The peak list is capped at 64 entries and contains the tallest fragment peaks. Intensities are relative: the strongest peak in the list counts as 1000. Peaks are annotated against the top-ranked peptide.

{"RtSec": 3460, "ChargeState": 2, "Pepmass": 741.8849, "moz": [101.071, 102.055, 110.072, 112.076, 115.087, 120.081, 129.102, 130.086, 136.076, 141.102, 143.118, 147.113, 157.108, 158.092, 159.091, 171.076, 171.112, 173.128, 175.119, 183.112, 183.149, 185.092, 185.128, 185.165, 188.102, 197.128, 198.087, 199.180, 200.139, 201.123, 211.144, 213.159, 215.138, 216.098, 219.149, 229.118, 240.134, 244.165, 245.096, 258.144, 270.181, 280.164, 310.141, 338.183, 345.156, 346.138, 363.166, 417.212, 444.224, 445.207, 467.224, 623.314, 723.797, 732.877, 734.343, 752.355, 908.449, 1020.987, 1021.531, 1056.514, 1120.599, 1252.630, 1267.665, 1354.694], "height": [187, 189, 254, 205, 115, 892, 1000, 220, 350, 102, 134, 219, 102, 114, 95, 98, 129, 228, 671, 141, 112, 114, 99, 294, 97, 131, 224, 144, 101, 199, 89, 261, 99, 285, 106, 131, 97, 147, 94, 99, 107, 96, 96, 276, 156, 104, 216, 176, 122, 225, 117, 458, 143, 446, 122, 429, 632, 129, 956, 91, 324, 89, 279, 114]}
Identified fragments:
- 101.071: a1
- 102.055: imm(E)
- 120.081: imm(F)
- 136.076: imm(Y)
- 157.108: y1-H2O
- 158.092: y1-NH3
- 175.119: y1
- 185.165: int VL-CO
- 188.102: a2
- 198.087: b2-H2O
- 201.123: int VE-CO
- 213.159: int VL
- 216.098: b2
- 229.118: int VE
- 270.181: int LK[Formyl]
- 338.183: y2
- 345.156: b3-H2O
- 346.138: b3-NH3
- 363.166: b3
- 444.224: b4-H2O
- 445.207: b4-NH3
- 467.224: y3
- 623.314: y5
- 732.877: precursor-H2O^2+
- 734.343: y6-H2O
- 752.355: y6
- 908.449: y7
- 1021.531: y8
- 1120.599: y9
- 1267.665: y10
- 1354.694: y11
Call: QSFVLK[Formyl]EGVEYR
How sure: very likely
Monoisotopic mass: 1481.7514 Da; Matched intensity: 64%; Bonds covered: 10 of 11; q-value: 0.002; From protein: Rho GDP-dissociation inhibitor 1 (ARHGDIA, P52565); Protein positions: 100-111; Organism: Homo sapiens

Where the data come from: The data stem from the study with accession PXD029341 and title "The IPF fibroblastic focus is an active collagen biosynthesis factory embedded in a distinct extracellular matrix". The sample was obtained from Homo sapiens. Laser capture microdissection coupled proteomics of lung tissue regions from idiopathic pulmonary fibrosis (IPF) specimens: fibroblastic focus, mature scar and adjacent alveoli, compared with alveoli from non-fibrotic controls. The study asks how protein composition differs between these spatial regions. The protein sample was treated with trypsin for digestion. Mass spectrometer: Q Exactive HF. Fragmentation method: HCD.